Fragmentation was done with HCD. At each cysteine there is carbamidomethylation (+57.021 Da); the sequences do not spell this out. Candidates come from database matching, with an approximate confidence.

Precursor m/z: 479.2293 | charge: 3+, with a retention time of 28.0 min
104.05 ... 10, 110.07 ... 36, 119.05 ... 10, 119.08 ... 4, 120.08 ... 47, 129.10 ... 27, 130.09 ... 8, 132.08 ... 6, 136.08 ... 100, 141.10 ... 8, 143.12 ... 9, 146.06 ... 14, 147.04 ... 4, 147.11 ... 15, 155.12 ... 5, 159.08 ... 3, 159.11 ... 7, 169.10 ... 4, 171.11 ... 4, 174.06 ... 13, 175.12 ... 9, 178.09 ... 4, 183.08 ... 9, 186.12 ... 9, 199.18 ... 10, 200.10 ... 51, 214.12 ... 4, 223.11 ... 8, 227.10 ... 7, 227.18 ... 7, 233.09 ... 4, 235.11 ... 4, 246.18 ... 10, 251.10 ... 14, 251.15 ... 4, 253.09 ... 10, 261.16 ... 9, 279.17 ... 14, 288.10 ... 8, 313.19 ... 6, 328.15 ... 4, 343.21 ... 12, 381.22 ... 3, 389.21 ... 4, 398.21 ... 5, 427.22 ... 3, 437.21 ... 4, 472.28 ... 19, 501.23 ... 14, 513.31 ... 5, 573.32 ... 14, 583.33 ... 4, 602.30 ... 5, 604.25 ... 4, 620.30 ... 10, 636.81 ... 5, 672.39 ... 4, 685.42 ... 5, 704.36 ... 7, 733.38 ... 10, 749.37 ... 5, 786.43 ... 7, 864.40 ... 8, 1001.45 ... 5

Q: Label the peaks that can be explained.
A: {"147.11": "y1", "261.16": "y2", "398.21": "y3", "602.30": "y5", "749.37": "y6", "864.40": "y7", "1001.45": "y8", "501.23": "y8 2+", "636.81": "y11 2+", "251.10": "b2", "129.10": "y1-H2O", "130.09": "y1-NH3", "233.09": "b2-H2O", "223.11": "a2", "159.08": "SA internal", "251.15": "IH internal", "253.09": "HD internal", "437.21": "AIHD internal", "110.07": "Imm-H", "120.08": "Imm-F", "136.08": "Imm-Y"}

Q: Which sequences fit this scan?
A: YSAIHDFGFHNK (0.99)